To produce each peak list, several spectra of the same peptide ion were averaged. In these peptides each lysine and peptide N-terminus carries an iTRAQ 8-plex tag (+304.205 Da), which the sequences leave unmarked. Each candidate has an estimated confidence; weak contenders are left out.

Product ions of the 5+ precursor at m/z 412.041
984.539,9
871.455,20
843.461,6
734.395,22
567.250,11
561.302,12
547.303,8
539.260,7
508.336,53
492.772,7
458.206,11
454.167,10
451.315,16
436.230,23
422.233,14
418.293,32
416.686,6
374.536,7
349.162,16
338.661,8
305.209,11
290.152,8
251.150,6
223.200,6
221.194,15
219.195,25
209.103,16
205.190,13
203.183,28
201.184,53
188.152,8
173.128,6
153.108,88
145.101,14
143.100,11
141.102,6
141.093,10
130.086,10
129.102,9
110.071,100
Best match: LSGGDHIHAGTVVGK
Est. probability: 99%
PTMs: only the fixed ones
Elemental formula: C76[13C]14H150N26[15N]2O26
Share of listed intensity explained: 46%
Bond coverage: 7 of 14
Order not shown by the fragments: S2-D5, A9-V13
Ion assignments:
m/z 451.315: y1
m/z 508.336: y2
m/z 418.293: b1
m/z 734.395: b5
m/z 871.455: b6
m/z 436.230: b6^2+
m/z 984.539: b7
m/z 492.772: b7^2+
m/z 561.302: b8^2+
m/z 374.536: b8^3+
m/z 843.461: a6
m/z 209.103: internal-HA
m/z 251.150: internal-HI
m/z 110.071: immonium H
m/z 305.209: intact tag

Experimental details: In terms of species, the sample is from Arabidopsis thaliana. Fragmentation by HCD.